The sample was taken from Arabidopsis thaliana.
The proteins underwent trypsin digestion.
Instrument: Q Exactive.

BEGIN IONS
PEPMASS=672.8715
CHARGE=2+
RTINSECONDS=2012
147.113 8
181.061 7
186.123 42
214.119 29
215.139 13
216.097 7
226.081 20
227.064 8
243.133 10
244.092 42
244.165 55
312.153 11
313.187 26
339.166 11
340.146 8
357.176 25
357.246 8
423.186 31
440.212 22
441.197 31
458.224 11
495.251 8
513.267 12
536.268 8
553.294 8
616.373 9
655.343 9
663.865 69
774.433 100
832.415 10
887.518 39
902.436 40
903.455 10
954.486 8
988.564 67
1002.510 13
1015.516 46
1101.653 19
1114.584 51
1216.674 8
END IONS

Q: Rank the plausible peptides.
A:
* QDITITGASTLPK 99%

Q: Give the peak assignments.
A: [(147.113, "y1"), (244.165, "y2"), (357.246, "y3"), (774.433, "y8"), (887.518, "y9"), (988.564, "y10"), (1101.653, "y11"), (1216.674, "y12"), (244.092, "b2"), (357.176, "b3"), (458.224, "b4"), (226.081, "b2-H2O"), (227.064, "b2-NH3"), (339.166, "b3-H2O"), (340.146, "b3-NH3"), (440.212, "b4-H2O"), (441.197, "b4-NH3"), (553.294, "b5-H2O"), (216.097, "a2"), (663.865, "parent-H2O++"), (215.139, "internal IT")]

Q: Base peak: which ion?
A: mz=774.433; ion=y8; description=the last 8 residues (TGASTLPK), charge 1+